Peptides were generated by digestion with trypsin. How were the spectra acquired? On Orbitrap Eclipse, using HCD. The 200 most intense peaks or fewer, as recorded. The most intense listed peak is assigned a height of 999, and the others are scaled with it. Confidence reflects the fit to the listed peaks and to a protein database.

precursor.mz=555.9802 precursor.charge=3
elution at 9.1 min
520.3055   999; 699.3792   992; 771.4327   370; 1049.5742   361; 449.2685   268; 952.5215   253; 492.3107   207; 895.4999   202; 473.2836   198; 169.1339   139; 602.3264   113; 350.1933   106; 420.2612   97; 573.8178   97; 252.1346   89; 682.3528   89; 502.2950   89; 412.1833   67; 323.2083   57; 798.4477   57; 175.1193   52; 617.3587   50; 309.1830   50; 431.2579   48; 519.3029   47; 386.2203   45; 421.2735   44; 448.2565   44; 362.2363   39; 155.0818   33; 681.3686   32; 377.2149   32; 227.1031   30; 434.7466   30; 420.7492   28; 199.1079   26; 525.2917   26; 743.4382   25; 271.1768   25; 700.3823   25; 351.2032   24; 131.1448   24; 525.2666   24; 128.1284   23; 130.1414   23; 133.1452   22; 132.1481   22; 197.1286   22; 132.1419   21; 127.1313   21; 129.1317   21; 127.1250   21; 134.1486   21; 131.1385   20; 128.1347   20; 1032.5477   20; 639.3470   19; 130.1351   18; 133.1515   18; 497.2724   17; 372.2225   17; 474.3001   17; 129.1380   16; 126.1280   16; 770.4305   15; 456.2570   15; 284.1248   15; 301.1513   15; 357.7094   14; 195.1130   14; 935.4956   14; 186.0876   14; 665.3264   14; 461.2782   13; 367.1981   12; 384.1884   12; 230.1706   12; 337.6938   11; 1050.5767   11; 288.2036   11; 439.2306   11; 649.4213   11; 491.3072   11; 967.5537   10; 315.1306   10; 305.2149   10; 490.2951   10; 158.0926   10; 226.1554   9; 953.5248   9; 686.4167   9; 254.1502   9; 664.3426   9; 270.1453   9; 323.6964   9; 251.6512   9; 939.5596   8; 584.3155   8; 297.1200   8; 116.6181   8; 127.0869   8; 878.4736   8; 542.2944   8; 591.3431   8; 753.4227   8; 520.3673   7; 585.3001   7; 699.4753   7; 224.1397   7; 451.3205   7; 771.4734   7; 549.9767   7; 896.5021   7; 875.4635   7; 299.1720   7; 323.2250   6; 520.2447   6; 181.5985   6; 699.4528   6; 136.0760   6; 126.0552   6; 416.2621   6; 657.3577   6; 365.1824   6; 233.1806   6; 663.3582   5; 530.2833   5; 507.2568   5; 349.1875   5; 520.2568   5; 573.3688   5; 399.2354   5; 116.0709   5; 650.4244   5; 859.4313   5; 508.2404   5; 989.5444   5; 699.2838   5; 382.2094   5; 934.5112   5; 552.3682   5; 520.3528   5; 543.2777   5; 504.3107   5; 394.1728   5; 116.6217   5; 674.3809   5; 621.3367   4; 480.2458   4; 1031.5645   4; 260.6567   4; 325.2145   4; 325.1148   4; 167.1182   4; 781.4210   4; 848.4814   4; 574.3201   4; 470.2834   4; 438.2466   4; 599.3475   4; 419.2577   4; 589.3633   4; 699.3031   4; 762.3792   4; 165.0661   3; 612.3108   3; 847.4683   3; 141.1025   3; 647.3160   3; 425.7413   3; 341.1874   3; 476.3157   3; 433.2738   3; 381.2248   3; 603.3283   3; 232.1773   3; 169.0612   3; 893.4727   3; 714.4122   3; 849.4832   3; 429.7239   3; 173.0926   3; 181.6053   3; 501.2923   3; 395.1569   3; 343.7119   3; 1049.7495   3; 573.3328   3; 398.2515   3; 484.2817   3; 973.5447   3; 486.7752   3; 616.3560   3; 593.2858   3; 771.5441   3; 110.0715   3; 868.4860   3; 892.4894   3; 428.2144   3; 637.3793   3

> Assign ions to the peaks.
175.1193 (y1 +R); 288.2036 (y2 +I); 416.2621 (y3 +Q); 473.2836 (y4 +G); 602.3264 (y5 +E); 699.3792 (y6 +P); 350.1933 (y6(2+)); 798.4477 (y7 +V); 895.4999 (y8 +P); 448.2565 (y8(2+)); 952.5215 (y9 +G); 1049.5742 (y10 +P); 525.2917 (y10(2+)); 573.8178 (y11(2+) +P); 362.2363 (b1 +[TMTpro]-G); 449.2685 (b2 +S); 520.3055 (b3 +A); 617.3587 (b4 +P); 714.4122 (b5 +P); 771.4327 (b6 +G); 868.4860 (b7 +P); 967.5537 (b8 +V); 158.0926 (y1-NH3); 271.1768 (y2-NH3); 398.2515 (y3-H2O); 399.2354 (y3-NH3); 456.2570 (y4-NH3); 584.3155 (y5-H2O); 585.3001 (y5-NH3); 681.3686 (y6-H2O); 682.3528 (y6-NH3); 341.1874 (y6-H2O(2+)); 781.4210 (y7-NH3); 878.4736 (y8-NH3); 934.5112 (y9-H2O); 935.4956 (y9-NH3); 1031.5645 (y10-H2O); 1032.5477 (y10-NH3); 431.2579 (b2-H2O); 502.2950 (b3-H2O); 599.3475 (b4-H2O); 753.4227 (b6-H2O); 421.2735 (a2); 492.3107 (a3); 589.3633 (a4); 686.4167 (a5); 743.4382 (a6); 939.5596 (a8); 549.9767 (parent-H2O(3+)); 127.0869 (internal PG-CO); 155.0818 (internal PG); 167.1182 (internal PP-CO); 169.1339 (internal PV-CO); 186.0876 (internal GQ); 195.1130 (internal PP); 197.1286 (internal PV); 199.1079 (internal PE-CO); 227.1031 (internal PE); 252.1346 (internal PPG); 254.1502 (internal GPV); 284.1248 (internal PEG); 297.1200 (internal EGQ-H2O); 299.1720 (internal GQI); 315.1306 (internal EGQ); 349.1875 (internal PPGP); 351.2032 (internal PGPV); 412.1833 (internal PEGQ); 428.2144 (internal EGQI); 480.2458 (internal PVPEG); 525.2666 (internal PEGQI); 305.2149 (tag ion); 126.1280 (reporter); 127.1250 (reporter); 127.1313 (reporter); 128.1284 (reporter); 128.1347 (reporter); 129.1317 (reporter); 129.1380 (reporter); 130.1351 (reporter); 130.1414 (reporter); 131.1385 (reporter); 131.1448 (reporter); 132.1419 (reporter); 132.1481 (reporter); 133.1452 (reporter); 133.1515 (reporter); 134.1486 (reporter); 574.3201 (y11(2+) M+1); 603.3283 (y5 M+1); 700.3823 (y6 M+1); 896.5021 (y8 M+1); 953.5248 (y9 M+1); 1050.5767 (y10 M+1)

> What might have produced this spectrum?
1) [TMTpro]-GSAPPGPVPEGQIR - almost certain